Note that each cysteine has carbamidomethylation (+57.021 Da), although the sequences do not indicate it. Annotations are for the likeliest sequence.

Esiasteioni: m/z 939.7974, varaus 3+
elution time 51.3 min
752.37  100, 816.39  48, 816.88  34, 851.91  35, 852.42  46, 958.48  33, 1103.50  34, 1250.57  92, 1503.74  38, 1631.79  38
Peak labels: y11 at 1103.50, y12 +F at 1250.57, y15 +GPV at 1503.74, y15++ at 752.37, y17 +GA at 1631.79, y17++ at 816.39, y18++ +A at 851.91, y18++ M+1 at 852.42
Peptide call: EAGTSDATGIVLAGAGPVFSAGHDFGDVAK 0.60 or none of these 0.40

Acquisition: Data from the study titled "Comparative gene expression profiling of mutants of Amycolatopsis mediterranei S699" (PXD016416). The biological source of the sample is Amycolatopsis mediterranei S699. Conditions of this sample: material: cells. The protease here was trypsin. Instrument: Q Exactive.